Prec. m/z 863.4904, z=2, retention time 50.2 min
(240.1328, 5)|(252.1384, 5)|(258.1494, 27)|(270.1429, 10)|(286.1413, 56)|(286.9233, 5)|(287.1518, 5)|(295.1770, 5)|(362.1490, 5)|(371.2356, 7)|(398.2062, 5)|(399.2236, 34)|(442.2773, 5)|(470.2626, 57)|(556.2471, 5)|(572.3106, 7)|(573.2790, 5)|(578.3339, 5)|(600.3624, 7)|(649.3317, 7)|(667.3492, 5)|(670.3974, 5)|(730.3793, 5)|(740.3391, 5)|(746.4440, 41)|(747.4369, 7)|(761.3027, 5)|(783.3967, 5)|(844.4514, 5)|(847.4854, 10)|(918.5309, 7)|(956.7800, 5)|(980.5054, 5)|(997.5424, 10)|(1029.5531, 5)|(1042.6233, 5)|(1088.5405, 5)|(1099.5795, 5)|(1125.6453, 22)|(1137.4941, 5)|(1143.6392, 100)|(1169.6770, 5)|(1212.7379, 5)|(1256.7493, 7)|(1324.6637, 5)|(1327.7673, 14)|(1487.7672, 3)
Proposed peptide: (ac)-SGVIAIPQATPATTTKK (prob. 90%)
Mods: acetylation on the N-terminus
Theoretical neutral mass: 1724.9673 Da
Mass error: -0.6 ppm
Matched intensity: 67%
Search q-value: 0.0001
Residues whose order the peaks leave open: S1-V3, P7-Q8, P11-K17
Assigned peaks:
- y11, 1143.6392
- b5, 470.2626
- b3, 286.1413
- y7, 746.4440
- b4, 399.2236
- a3, 258.1494
- y11-H2O, 1125.6453
- y13, 1327.7673
- y8, 847.4854
- y9, 918.5309
- internal PQAT, 398.2062
- y10-NH3, 1029.5531

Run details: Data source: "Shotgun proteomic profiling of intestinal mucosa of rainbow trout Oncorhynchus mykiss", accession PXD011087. Species sampled: Oncorhynchus mykiss. Sample conditions: material: posterior intestinal mucosa; treatment: Yersinia ruckeri biotype 1 (CSF007-82) bath exposure; time: 3 days post exposure; extract: FASP tryptic digest. The proteins were cleaved with trypsin. Instrument for these spectra: TripleTOF 5600.